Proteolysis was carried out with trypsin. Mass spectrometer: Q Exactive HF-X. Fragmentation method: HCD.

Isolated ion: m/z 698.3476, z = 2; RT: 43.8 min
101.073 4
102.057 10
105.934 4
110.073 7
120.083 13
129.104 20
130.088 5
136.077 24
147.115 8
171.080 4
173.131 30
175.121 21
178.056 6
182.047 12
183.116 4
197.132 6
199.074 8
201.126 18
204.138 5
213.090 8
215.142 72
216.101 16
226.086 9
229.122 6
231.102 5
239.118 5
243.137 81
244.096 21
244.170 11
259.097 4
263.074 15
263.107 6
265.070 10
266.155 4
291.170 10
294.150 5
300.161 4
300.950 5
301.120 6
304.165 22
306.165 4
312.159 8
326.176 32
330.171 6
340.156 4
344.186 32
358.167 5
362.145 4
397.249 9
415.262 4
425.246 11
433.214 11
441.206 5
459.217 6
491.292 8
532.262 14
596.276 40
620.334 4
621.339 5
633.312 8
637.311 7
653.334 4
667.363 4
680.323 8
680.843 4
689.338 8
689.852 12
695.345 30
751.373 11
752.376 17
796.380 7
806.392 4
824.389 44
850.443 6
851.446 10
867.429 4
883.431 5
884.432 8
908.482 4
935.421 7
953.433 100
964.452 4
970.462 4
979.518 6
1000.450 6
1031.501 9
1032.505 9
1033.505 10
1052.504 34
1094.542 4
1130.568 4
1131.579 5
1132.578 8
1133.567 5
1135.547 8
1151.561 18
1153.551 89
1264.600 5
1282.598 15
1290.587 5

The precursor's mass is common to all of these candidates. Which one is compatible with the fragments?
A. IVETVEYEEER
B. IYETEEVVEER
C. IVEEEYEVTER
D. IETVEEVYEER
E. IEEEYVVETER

Answer: D, IETVEEVYEER. Matches among the b and y ions: 4 for A, 4 for B, 5 for C, 11 for D and 6 for E.

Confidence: almost certain
Annotation:
175.121,y1
304.165,y2
433.214,y3
596.276,y4
695.345,y5
824.389,y6
953.433,y7
1052.504,y8
1153.551,y9
1282.598,y10
243.137,b2
344.186,b3
935.421,y7-H2O
1135.547,y9-H2O
326.176,b3-H2O
425.246,b4-H2O
215.142,a2
689.338,p-H2O^2+
173.131,internal TV-CO
183.116,internal TV-H2O
201.126,internal TV
213.090,internal ET-H2O
229.122,internal VE
231.102,internal ET
259.097,internal EE
312.159,internal ETV-H2O
330.171,internal ETV
340.156,internal VEE-H2O
358.167,internal VEE
459.217,internal ETVE
102.057,imm(E)
136.077,imm(Y)